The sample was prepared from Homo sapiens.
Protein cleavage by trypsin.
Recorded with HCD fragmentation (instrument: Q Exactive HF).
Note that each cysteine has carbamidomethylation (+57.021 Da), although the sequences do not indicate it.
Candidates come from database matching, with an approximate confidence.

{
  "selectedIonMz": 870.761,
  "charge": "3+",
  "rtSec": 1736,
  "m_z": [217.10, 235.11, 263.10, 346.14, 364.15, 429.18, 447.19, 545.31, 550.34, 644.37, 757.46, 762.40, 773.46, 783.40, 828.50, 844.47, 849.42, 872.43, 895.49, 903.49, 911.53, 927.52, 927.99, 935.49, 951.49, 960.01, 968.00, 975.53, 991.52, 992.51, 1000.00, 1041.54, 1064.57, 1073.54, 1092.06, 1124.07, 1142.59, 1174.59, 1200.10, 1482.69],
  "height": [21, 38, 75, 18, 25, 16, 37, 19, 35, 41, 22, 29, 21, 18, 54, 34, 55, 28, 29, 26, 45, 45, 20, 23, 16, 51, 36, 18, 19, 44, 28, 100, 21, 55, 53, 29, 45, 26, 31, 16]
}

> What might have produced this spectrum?
FDTTFESARPTQTHM(diox)ALVQLER [90%]

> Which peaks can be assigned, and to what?
ion	m/z
b2+	263.10
y18++	1073.54
y7+	828.50
y5+	644.37
a2+	235.11
b4-H2O+	447.19
y19++	1124.07
y17++	1000.00
y20++	1174.59
b3+	364.15
y16++	935.49
y6+	757.46
y8+	991.52
y4+	545.31
b3-H2O+	346.14
y20+++	783.40
b13+	1482.69